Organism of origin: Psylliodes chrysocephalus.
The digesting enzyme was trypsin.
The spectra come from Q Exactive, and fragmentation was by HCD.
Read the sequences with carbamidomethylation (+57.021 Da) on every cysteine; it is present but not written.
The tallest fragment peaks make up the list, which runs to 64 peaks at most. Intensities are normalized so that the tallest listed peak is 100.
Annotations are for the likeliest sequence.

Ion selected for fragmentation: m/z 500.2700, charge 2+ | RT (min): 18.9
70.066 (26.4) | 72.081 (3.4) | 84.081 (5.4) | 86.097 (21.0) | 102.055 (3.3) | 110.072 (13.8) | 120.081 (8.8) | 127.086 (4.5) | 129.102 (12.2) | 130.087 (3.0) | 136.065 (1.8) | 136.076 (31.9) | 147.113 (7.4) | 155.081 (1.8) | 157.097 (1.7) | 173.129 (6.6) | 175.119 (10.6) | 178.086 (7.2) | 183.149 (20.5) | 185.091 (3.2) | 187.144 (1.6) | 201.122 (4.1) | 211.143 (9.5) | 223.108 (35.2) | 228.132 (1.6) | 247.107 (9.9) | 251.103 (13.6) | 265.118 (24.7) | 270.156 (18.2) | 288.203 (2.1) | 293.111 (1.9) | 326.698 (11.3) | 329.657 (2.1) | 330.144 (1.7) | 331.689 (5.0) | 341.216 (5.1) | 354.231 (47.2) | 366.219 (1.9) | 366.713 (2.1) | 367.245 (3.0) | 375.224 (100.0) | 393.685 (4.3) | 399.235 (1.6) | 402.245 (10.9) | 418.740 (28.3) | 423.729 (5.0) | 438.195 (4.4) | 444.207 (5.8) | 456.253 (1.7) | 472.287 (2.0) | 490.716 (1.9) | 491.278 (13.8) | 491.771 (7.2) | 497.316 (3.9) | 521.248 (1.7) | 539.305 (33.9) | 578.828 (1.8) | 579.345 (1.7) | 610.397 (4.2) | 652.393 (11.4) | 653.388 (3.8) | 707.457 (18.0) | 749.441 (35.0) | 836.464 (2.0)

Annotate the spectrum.
y1	175.12
y2	288.20
y3	402.25
y4	539.31
y4(2+)	270.16
y5	652.39
y5(2+)	326.70
y6	749.44
y6(2+)	375.22
y7(2+)	418.74
b2	251.10
y6-NH3(2+)	366.71
b3-H2O	330.14
a2	223.11
SP-CO internal	157.10
PL-CO internal	183.15
SP internal	185.09
PL internal	211.14
NI internal	228.13
imm(P)	70.07
imm(L/I)	86.10
imm(H)	110.07
imm(Y)	136.08

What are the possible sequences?
YSPLHNIR [0.99]

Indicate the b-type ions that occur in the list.
b2.

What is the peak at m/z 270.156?
m/z 270.156 is y4(2+): the last 4 residues (HNIR), charge 2+.

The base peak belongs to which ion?
For m/z 375.224, the assignment is y6(2+): the last 6 residues (PLHNIR), charge 2+.

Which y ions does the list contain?
y1, y2, y3, y4, y5, y6 and y7.